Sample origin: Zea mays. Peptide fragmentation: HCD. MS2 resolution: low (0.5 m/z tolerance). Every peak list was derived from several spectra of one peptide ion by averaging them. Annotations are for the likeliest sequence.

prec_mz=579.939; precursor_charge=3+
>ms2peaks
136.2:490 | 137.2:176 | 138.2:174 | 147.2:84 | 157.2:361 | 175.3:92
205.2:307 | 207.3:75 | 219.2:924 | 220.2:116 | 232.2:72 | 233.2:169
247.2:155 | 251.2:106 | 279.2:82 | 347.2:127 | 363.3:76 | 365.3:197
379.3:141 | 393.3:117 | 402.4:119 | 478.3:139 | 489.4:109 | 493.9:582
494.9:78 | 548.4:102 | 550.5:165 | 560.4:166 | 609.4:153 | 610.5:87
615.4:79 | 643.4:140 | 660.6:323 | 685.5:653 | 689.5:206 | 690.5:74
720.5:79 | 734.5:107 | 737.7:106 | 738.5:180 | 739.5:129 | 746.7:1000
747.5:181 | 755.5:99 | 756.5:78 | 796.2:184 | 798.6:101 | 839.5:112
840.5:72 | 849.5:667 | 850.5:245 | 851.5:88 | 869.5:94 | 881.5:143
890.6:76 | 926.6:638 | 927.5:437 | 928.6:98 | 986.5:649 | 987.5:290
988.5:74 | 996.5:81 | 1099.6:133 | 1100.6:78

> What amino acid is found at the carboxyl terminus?
R, arginine.

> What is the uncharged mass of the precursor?
Neutral mass: 1736.795 Da; formula: (m/z − 1.00728) × 3.

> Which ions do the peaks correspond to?
mz,ion
136.2,imm(Y)
157.2,y1-H2O
175.3,y1
219.2,a2
232.2,y2
247.2,b2
402.4,y4
489.4,y5
493.9,y9 2+
550.5,y10 2+
560.4,y6
660.6,y12 2+
689.5,y7
690.5,y7 iso1
734.5,b7-H2O
746.7,y14 2+
796.2,y15 2+
849.5,y8
850.5,y8 iso1
986.5,y9
987.5,y9 iso1
1099.6,y10
1100.6,y10 iso1

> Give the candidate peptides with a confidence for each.
  FVGDGYIHC(cam)EASGIGR - almost certain, 99%

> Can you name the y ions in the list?
y1, y2, y4, y5, y6, y7, y8, y9, y10, y12, y14 and y15.

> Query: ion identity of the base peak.
It is y14 2+ at m/z 746.7: the last 14 residues (GDGYIHCEASGIGR), charge 2+.

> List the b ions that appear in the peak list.
b2.

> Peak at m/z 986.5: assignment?
The peak at m/z 986.5 is y9: the last 9 residues (HCEASGIGR), charge 1+.